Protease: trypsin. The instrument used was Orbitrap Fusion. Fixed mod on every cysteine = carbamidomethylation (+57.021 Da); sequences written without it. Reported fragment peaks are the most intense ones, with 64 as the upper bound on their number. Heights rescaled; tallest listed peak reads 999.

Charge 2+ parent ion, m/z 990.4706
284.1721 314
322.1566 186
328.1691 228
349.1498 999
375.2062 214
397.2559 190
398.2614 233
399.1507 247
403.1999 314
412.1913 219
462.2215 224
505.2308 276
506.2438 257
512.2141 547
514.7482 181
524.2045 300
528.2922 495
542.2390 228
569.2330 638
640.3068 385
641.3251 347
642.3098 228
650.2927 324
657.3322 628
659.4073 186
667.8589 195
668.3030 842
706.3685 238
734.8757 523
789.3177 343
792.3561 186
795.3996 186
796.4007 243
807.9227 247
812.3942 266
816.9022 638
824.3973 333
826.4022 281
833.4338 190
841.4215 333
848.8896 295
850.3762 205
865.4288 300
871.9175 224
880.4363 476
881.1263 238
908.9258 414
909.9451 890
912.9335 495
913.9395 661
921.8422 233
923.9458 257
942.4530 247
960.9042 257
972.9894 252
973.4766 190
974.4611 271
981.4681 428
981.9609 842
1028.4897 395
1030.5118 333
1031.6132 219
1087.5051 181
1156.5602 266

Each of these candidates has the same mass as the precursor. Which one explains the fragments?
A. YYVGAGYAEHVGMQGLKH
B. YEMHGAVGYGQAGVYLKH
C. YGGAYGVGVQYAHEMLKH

Selected: C, YGGAYGVGVQYAHEMLKH. The b and y ion matches total 6 for A, 6 for B and 19 for C.

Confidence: secure
Explained peaks:
m/z 284.1721: y2
m/z 349.1498: b4
m/z 397.2559: y3
m/z 512.2141: b5
m/z 528.2922: y4
m/z 569.2330: b6
m/z 640.3068: y5-NH3
m/z 650.2927: b7-H2O
m/z 657.3322: y5
m/z 668.3030: b7
m/z 706.3685: y12^2
m/z 734.8757: y13^2
m/z 792.3561: b15^2
m/z 796.4007: a9
m/z 824.3973: b9
m/z 848.8896: b16^2
m/z 865.4288: y7
m/z 871.9175: y16-NH3^2
m/z 880.4363: y16^2
m/z 908.9258: y17^2
m/z 912.9335: b17^2
m/z 981.4681: p-H2O^2
m/z 981.9609: p-NH3^2
m/z 1028.4897: y8
m/z 1156.5602: y9